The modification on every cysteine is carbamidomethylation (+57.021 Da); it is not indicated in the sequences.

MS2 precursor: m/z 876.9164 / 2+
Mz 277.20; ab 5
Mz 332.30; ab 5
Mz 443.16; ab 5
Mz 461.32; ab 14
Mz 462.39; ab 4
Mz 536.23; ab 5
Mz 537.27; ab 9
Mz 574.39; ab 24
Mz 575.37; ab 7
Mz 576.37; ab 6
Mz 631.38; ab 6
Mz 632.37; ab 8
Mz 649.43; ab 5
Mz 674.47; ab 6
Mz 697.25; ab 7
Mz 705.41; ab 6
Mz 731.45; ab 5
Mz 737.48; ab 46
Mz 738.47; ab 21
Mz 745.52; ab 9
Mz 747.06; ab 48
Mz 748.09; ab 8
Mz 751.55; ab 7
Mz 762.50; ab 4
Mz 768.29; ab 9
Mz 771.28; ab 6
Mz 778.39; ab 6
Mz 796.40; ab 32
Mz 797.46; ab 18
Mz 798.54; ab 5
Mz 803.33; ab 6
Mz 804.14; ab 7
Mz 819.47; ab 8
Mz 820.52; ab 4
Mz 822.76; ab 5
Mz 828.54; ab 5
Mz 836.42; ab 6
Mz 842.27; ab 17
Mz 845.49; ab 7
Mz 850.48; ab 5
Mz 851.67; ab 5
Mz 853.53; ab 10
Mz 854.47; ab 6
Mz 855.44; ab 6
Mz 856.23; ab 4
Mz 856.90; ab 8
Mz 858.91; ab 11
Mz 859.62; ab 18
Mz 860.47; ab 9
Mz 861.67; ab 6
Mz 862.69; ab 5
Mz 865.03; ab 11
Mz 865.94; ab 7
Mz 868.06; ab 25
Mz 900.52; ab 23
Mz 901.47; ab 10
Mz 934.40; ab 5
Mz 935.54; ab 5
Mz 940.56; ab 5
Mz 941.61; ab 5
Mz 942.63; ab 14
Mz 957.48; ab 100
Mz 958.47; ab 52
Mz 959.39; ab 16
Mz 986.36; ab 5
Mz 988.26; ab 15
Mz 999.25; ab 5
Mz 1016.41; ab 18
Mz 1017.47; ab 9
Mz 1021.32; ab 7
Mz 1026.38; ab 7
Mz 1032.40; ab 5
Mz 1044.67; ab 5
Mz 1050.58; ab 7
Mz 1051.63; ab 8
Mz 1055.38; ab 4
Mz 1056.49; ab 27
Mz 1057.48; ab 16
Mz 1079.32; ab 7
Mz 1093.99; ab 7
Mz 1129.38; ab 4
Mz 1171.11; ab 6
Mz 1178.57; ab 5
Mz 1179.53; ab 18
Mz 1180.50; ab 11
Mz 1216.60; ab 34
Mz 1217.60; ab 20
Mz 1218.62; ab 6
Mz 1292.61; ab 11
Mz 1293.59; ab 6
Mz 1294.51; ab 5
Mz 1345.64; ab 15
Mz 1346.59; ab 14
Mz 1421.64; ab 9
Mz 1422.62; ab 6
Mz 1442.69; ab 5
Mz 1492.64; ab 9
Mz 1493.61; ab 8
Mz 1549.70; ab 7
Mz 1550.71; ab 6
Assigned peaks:
957.48,y8
958.47,y8 M+1
747.06,y12++
737.48,y6
1216.60,y10
796.40,b6
1056.49,y9
868.06,parent-H2O++
574.39,y5
900.52,y7
738.47,y6 M+1
1217.60,y10 M+1
1179.53,b9
797.46,b6 M+1
1016.41,b8
1057.48,y9 M+1
1345.64,y11
461.32,y4
1346.59,y11 M+1
1180.50,b9 M+1
1292.61,b10
901.47,y7 M+1
853.53,b7
1017.47,b8 M+1
1421.64,b11
1492.64,y12
537.27,b4
1493.61,y12 M+1
575.37,y5 M+1
697.25,b5
1549.70,b12
778.39,b6-H2O
854.47,b7 M+1
1422.62,b11 M+1
1293.59,b10 M+1
1550.71,b12 M+1
443.16,y4-H2O
940.56,y8-NH3
332.30,y3
462.39,y4 M+1
Candidates, best first:
1) FLFECVGYYLEQGK (confidence 99%)
Formula: C83H117N17O23S
Error: -2.6 ppm
Bonds covered: 11 of 13
Measured neutral mass: 1751.818 Da
Order not shown by the fragments: F1-L2, G13-K14

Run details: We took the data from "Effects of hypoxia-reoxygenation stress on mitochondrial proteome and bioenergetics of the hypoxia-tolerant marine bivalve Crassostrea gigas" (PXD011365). Sample origin: Magallana gigas. Experimental condition: material: gill mitochondria; extract: phosphoprotein-enriched mitochondrial proteins. Digest: trypsin. For these spectra the fragmentation method was CID. The fragment scans are low resolution (about ±0.5 m/z).